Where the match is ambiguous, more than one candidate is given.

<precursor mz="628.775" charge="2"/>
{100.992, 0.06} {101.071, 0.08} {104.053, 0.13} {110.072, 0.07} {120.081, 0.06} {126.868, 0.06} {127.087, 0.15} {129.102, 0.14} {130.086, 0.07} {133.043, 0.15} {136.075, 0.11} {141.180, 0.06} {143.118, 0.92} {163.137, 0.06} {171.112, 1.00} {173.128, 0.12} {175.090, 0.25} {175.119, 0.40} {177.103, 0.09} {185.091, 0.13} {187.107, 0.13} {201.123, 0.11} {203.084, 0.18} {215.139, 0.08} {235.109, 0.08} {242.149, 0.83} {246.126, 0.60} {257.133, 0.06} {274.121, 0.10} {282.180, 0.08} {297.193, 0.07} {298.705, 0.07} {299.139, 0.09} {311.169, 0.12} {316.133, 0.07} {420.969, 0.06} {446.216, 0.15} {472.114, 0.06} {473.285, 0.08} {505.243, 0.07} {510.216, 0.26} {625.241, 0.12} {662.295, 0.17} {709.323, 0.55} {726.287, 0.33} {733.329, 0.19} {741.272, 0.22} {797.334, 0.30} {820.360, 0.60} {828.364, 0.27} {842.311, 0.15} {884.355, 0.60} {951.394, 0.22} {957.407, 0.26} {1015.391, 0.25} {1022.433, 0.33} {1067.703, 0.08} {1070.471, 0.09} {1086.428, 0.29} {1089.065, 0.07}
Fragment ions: y1 at 175.119, y4 at 510.216, y5 at 625.241, y6 at 726.287, y7 at 797.334, y8 at 884.355, y9 at 1015.391, y10 at 1086.428, b2 at 171.112, b3 at 242.149, b10 at 951.394, y4-CH4SO at 446.216, y6-CH4SO at 662.295, y7-CH4SO at 733.329, y8-CH4SO at 820.360, y10-CH4SO at 1022.433, a2 at 143.118, AM-CO internal at 175.090, AM internal at 203.084, M immonium at 104.053
Match: AVAMSATDGM(+15.99)MR [about even]; else AVAMSATDGMM(+15.99)R [about even]
The doubt is over which residue is modified.
Protein match: ATP synthase subunit beta, chloroplastic (atpB, P06284)

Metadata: Origin (species): Marchantia polymorpha. Enzymatic digestion was performed using trypsin. Instrument = Q Exactive Plus; fragmentation = HCD.